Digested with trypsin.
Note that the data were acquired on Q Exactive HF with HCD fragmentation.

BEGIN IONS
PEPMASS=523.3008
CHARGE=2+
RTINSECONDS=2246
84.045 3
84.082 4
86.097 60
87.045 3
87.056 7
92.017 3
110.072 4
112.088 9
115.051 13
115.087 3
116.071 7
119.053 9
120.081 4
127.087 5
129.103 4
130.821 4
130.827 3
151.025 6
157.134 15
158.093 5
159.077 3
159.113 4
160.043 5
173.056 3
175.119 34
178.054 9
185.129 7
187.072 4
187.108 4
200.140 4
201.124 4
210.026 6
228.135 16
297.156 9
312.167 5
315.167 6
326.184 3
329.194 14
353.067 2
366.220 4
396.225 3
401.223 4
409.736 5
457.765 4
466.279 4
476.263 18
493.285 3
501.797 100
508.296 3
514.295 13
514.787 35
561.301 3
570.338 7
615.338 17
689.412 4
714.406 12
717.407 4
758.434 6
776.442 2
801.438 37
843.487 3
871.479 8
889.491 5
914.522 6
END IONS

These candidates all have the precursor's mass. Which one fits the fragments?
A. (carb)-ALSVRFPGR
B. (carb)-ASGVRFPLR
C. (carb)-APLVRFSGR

The answer is A.

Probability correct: 0.90
What each peak is: 86.10 = imm. L/I, 87.06 = a1, 112.09 = imm. R-NH3, 115.05 = b1, 120.08 = imm. F, 158.09 = y1-NH3, 159.11 = int SV-CO, 175.12 = y1, 187.11 = int SV, 200.14 = a2, 201.12 = int LS, 228.14 = b2, 297.16 = b3-H2O, 312.17 = y3-NH3, 315.17 = b3, 329.19 = y3, 366.22 = y6^2+, 396.23 = b4-H2O, 401.22 = y7-NH3^2+, 409.74 = y7^2+, 457.77 = y8-NH3^2+, 466.28 = y8^2+, 476.26 = y4, 514.30 = p-H2O^2+, 514.79 = p-NH3^2+, 570.34 = b5, 615.34 = y5-NH3, 689.41 = a6, 714.41 = y6-NH3, 717.41 = b6, 801.44 = y7-NH3, 843.49 = a8, 871.48 = b8, 914.52 = y8-NH3